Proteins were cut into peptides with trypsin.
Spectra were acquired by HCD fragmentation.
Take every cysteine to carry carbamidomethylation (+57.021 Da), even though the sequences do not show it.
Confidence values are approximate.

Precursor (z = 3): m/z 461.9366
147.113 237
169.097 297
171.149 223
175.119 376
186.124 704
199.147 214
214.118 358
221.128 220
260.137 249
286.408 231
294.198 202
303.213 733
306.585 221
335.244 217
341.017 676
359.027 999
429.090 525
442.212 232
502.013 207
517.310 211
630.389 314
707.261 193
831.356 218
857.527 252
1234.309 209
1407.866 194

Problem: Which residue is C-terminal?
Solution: Arginine, symbol R.

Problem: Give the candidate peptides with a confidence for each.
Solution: NVVVDNLIVDKR
Conf.: confident

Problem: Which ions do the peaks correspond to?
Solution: 175.119 y1+; 303.213 y2+; 517.310 y4+; 630.389 y5+; 857.527 y7+; 214.118 b2+; 186.124 a2+